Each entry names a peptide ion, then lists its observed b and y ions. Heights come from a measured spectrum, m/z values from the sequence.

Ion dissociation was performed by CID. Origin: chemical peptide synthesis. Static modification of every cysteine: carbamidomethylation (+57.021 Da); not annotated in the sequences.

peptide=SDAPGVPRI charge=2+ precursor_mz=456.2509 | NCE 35
132.102	1	y1
203.066	9	b2
271.176	1	y5++
274.103	20	b3
288.203	1	y2
319.703	100	y6++
355.221	42	y7++
371.156	3	b4
385.256	46	y3
390.704	1	b8++
412.735	1	y8++
428.178	1	b5
484.324	2	y4
527.246	20	b6
541.346	10	y5
624.299	1	b7
638.398	46	y6
709.436	4	y7
780.400	1	b8
824.462	1	y8

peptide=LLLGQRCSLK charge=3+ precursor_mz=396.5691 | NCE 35
147.113	4	y1
174.118	1	y3++
227.175	16	b2
254.133	7	y4++
260.197	6	y2
332.184	3	y5++
340.259	10	b3
341.224	3	b6++
347.229	2	y3
397.281	1	b4
421.239	1	b7++
424.724	8	y7++
464.755	8	b8++
481.266	100	y8++
507.260	2	y4
521.297	2	b9++
525.340	1	b5
537.808	14	y9++
663.361	1	y5
681.441	3	b6
791.419	1	y6
841.471	1	b7
928.503	1	b8

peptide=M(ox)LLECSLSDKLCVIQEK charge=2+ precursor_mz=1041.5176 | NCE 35
374.211	10	b3
404.214	4	y3
509.292	9	y8++
517.298	19	y4
616.366	14	y5
653.823	8	b11++
663.284	8	b5
710.379	9	y12++
733.838	3	b12++
750.316	32	b6
776.397	42	y6
783.372	100	b13++
790.395	33	y13++
839.914	9	b14++
854.916	30	y14++
889.481	47	y7
903.944	18	b15++
911.458	57	y15++
950.432	38	b8
968.465	77	b16++
1017.576	86	y8
1065.459	16	b9
1132.603	27	y9
1193.554	11	b10
1219.635	42	y10
1306.638	33	b11
1332.719	25	y11
1419.751	33	y12
1466.669	7	b12
1565.737	39	b13
1579.782	33	y13
1678.821	19	b14
1708.824	10	y14
1806.880	5	b15
1821.908	7	y15
1934.993	6	y16
1935.922	2	b16

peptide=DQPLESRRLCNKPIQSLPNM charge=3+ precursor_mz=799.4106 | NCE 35
244.093	4	b2
264.101	7	y2
341.146	1	b3
361.154	100	y3
454.230	1	b4
474.238	6	y4
491.757	1	b8++
514.284	1	y9++
548.299	1	b9++
561.270	2	y5
571.305	1	y10++
583.272	2	b5
628.314	3	b10++
651.321	2	y11++
670.304	12	b6
685.336	7	b11++
689.329	4	y6
785.913	1	y13++
802.413	1	y7
826.405	2	b7
854.452	26	b14++
863.964	1	y14++
899.466	6	y8
907.480	12	y15++
918.481	59	b15++
961.997	48	b16++
972.001	5	y16++
982.506	1	b8
1027.560	2	y9
1028.543	4	y17++
1067.065	4	b18++
1077.070	55	y18++
1095.591	1	b9
1124.087	15	b19++
1141.099	1	y19++
1141.603	2	y10
1255.621	1	b10
1301.634	1	y11
1369.664	1	b11
1414.718	1	y12
1497.759	1	b12
1570.819	1	y13
1594.812	1	b13

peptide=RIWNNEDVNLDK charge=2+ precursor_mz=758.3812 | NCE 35
262.140	16	y2
270.192	3	b2
375.224	9	y3
407.204	1	b6++
456.272	8	b3
464.717	1	b7++
489.267	16	y4
514.251	2	b8++
570.315	9	b4
571.273	8	b9++
588.335	61	y5
627.815	8	b10++
684.358	10	b5
685.328	5	b11++
703.362	10	y6
813.400	18	b6
832.405	2	y7
928.427	100	b7
946.448	3	y8
1027.496	39	b8
1060.491	2	y9
1141.538	34	b9
1246.570	2	y10
1254.623	31	b10
1359.654	1	y11
1369.650	41	b11

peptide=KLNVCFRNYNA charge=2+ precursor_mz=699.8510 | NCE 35
204.098	1	y2
242.186	5	b2
308.168	1	b5++
319.156	1	y5++
356.229	3	b3
367.161	2	y3
455.298	10	b4
459.753	1	b7++
481.204	2	y4
516.774	8	b8++
522.240	1	y8++
579.261	2	y9++
598.306	39	b9++
615.328	8	b5
635.803	7	y10++
637.305	22	y5
655.327	100	b10++
762.397	6	b6
784.374	32	y6
918.498	9	b7
944.404	90	y7
1032.541	5	b8
1043.473	38	y8
1157.516	82	y9
1195.604	6	b9
1270.600	45	y10

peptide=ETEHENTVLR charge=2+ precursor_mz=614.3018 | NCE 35
175.119	7	y1
231.098	2	b2
288.203	14	y2
360.140	1	b3
366.206	2	y6++
387.271	9	y3
421.170	1	b7++
434.735	100	y7++
488.319	16	y4
497.199	12	b4
499.257	26	y8++
549.781	42	y9++
602.362	47	y5
626.242	8	b5
731.405	66	y6
740.285	5	b6
841.332	3	b7
868.464	27	y7
940.401	5	b8
997.506	6	y8
1053.485	12	b9
1098.554	1	y9

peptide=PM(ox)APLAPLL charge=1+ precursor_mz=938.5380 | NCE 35
316.133	8	b3
342.239	8	y3
413.185	3	b4
413.276	3	y4
526.269	13	b5
526.360	13	y5
597.307	100	b6
623.413	34	y6
694.359	24	b7
694.450	24	y7
807.443	38	b8
841.485	1	y8

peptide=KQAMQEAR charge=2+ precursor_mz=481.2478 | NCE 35
175.119	20	y1
230.123	4	b4++
246.156	20	y2
252.132	3	y4++
257.161	13	b2
294.152	4	b5++
328.198	9	b3
353.171	15	y6++
375.199	11	y3
394.192	25	b7++
417.200	80	y7++
459.238	100	b4
503.257	6	y4
587.297	8	b5
634.298	36	y5
705.335	6	y6
716.340	39	b6
787.377	17	b7
833.393	47	y7

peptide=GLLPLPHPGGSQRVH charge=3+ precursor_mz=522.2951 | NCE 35
156.077	1	y1
171.113	3	b2
255.145	1	y2
270.156	1	y4++
284.197	17	b3
342.183	1	y6++
370.694	1	y7++
381.250	1	b4
411.246	1	y3
413.253	1	b8++
419.220	1	y8++
470.274	5	b10++
487.749	1	y9++
494.334	3	b5
513.790	6	b11++
536.276	4	y10++
539.305	1	y4
592.818	1	y11++
626.337	1	y5
641.344	100	y12++
655.870	1	b13++
697.886	5	y13++
705.404	1	b14++
728.445	1	b7
740.380	1	y7
754.428	1	y14++
825.498	1	b8
837.433	1	y8
882.520	1	b9
939.541	2	b10
1071.544	1	y10
1154.632	1	b12

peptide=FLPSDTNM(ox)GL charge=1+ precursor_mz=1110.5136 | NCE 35
336.159	1	y3
358.213	1	b3
445.245	1	b4
450.202	1	y4
551.249	2	y5
560.271	1	b5
661.319	1	b6
666.276	2	y6
753.308	1	y7
775.362	1	b7
850.361	100	y8
922.398	4	b8
963.445	1	y9
979.419	2	b9

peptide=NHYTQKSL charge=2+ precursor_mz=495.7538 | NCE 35
219.134	41	y2
238.147	1	y4++
252.109	67	b2
288.671	1	y5++
347.229	14	y3
370.203	1	y6++
386.690	19	b6++
415.172	40	b3
430.206	100	b7++
438.732	98	y7++
475.287	7	y4
516.220	8	b4
576.335	42	y5
644.279	36	b5
739.398	85	y6
772.374	70	b6
859.406	5	b7
876.457	4	y7

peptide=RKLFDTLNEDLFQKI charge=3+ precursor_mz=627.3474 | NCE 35
260.197	10	y2
268.166	1	y4++
273.182	1	b4++
285.203	1	b2
330.695	4	b5++
381.219	3	b6++
382.221	1	y6++
388.255	4	y3
398.287	2	b3
437.761	8	b7++
446.742	1	y7++
494.782	5	b8++
503.764	3	y8++
535.324	17	y4
545.356	4	b4
559.304	13	b9++
560.306	2	y9++
616.817	17	b10++
648.408	9	y5
660.383	12	b5
668.343	1	y11++
673.359	15	b11++
741.877	1	y12++
746.893	20	b12++
761.430	4	b6
763.435	19	y6
798.419	1	y13++
810.923	100	b13++
862.467	1	y14++
874.515	26	b7
874.970	26	b14++
892.477	13	y7
988.557	3	b8
1006.520	23	y8
1117.600	1	b9
1119.604	2	y9
1220.652	2	y10
1232.627	1	b10
1335.679	1	y11
1345.711	1	b11
1482.747	1	y12
1492.779	1	b12